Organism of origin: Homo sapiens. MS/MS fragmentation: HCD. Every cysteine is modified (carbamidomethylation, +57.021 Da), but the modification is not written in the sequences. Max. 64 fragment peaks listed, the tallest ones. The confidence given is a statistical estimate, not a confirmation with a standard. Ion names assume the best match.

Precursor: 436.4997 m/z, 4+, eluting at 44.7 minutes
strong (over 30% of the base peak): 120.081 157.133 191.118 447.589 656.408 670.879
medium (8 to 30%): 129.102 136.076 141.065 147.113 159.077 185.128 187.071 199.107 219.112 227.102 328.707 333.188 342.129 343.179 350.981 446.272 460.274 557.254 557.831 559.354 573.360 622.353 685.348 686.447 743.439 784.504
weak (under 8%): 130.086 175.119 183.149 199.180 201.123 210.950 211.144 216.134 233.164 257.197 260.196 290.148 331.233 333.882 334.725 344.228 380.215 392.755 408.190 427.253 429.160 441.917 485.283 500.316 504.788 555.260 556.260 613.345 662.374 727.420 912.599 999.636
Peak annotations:
120.08,imm. F
670.88,y12++
447.59,y12+++
191.12,a2
656.41,y6
157.13,int(AL-CO)
219.11,b2
557.83,y10++
446.27,y4
328.71,y6++
784.50,y7
622.35,y11++
557.25,int(PEDSK)
333.19,y3
342.13,int(PED)
159.08,int(TG)
685.35,int(PEDSKK)
199.11,int(PE-CO)
185.13,int(AL)
227.10,int(PE)
559.35,y5
141.07,int(TG-H2O)
613.35,y11-H2O++
290.15,b3
429.16,int(PEDS)
485.28,y13+++
500.32,y9++
183.15,int(LP-CO)
211.14,int(LP)
392.76,y7++
727.42,y13++
216.13,int(SK)
175.12,y1
999.64,y9
344.23,int(SKK)
333.88,y9+++
912.60,y8
257.20,int(KK)
Top candidate: AFALPEDSKKPLLTGR
Confidence: 0.99
Elemental formula: C79H131N21O23; Monoisotopic mass: 1741.9727 Da; Precursor error: -1.7 ppm; Protein match: Cytochrome P450 2U1 (CYP2U1, Q7Z449); Protein positions: 512-527; Measured neutral mass: 1741.970 Da